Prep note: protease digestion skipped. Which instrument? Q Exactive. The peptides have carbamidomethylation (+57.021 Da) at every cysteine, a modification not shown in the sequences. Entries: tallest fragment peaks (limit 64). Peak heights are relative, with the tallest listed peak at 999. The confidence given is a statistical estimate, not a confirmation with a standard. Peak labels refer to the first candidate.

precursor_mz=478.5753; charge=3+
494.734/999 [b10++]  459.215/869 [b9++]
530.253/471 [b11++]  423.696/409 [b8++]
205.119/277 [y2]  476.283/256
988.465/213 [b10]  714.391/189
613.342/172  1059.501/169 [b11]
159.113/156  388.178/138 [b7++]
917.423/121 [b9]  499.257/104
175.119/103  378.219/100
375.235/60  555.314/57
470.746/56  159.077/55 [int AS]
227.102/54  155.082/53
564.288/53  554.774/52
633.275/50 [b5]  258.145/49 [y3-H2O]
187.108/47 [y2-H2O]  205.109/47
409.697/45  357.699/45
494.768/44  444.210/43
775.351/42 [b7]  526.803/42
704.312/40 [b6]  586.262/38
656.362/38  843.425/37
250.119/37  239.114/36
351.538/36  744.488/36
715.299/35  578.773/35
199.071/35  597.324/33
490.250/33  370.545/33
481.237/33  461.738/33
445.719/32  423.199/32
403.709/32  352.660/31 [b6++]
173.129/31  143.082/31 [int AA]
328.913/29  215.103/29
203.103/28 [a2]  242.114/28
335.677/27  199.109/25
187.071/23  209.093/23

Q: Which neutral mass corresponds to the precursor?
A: It is 1432.704 Da, since (m/z − 1.00728) × 3 gives that value.

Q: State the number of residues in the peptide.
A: The peptide is 15 residues long.

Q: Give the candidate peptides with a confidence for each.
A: TEQHHAAAAAAVASV (high, 99%)